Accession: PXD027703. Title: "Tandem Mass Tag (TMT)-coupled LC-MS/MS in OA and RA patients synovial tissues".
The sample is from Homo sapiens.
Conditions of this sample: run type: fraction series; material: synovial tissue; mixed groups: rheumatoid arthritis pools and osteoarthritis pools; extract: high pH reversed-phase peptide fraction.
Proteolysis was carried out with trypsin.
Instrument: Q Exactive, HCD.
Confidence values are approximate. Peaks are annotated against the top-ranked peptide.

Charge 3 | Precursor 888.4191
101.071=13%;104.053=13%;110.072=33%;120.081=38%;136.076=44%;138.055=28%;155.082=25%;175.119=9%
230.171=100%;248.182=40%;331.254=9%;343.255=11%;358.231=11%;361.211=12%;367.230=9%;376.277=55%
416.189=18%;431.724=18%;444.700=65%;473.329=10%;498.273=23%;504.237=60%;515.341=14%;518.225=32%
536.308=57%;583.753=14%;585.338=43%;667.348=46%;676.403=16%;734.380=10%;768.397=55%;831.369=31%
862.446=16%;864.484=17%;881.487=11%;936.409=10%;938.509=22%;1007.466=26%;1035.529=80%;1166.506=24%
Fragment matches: y1 = 376.277, y2 = 536.308, y3 = 667.348, y4 = 768.397, y5 = 881.487, y6 = 938.509, b1 = 361.211, b2 = 498.273, b5 = 831.369, b5++ = 416.189, b6++ = 444.700, b8 = 1166.506, b8++ = 583.753, internal PG = 155.082, Q immonium = 101.071, M immonium = 104.053, H immonium = 110.072, F immonium = 120.081, Y immonium = 136.076, tag ion = 230.171
Sequence: (tmt)-MHSMN(deam)GFMYGNQPGLTMC(cam)K(tmt)
Est. probability: 0.95
Lower-ranked matches: none in contention
PTMs: a TMT 6/10/11-plex tag on the N-terminus, deamidation on N5, carbamidomethylation on C18 and a TMT 6/10/11-plex tag on K19 | Molecular formula: C108[13C]8H181N27[15N]2O32S5 | Explained intensity: 60% | Bonds covered: 11 of 18 | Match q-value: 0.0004